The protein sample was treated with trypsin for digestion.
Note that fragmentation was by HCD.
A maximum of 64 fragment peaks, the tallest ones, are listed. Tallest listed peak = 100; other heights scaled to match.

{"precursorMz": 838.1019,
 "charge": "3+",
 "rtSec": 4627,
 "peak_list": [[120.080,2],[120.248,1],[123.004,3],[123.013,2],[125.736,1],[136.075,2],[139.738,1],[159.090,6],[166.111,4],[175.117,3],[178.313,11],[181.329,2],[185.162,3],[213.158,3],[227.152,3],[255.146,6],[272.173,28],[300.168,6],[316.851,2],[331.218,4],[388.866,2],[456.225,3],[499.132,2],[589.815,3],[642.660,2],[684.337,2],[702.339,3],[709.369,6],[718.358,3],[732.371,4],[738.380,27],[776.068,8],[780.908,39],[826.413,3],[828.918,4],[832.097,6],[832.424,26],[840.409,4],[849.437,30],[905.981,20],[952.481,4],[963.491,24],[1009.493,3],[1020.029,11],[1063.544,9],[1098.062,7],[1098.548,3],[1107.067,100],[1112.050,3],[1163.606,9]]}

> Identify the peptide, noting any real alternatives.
{"WISSLDIHPLGDNVLVGSYDRR": 0.99}

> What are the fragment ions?
136.075 imm(Y), 159.090 imm(W), 166.111 y2²⁺, 175.117 y1, 185.162 int. VL-CO, 213.158 int. VL, 272.173 a2, 300.168 b2, 331.218 y2, 456.225 b4-H2O, 589.815 y10²⁺, 684.337 b6-H2O, 702.339 b6, 709.369 y19³⁺, 732.371 y13²⁺, 738.380 y20³⁺, 776.068 y21³⁺, 780.908 y14²⁺, 832.097 p-H2O³⁺, 832.424 p-NH3³⁺, 849.437 y15²⁺, 905.981 y16²⁺, 952.481 b8, 963.491 y17²⁺, 1020.029 y18²⁺, 1063.544 y19²⁺, 1098.062 y20-H2O²⁺, 1098.548 y20-NH3²⁺, 1107.067 y20²⁺, 1163.606 y21²⁺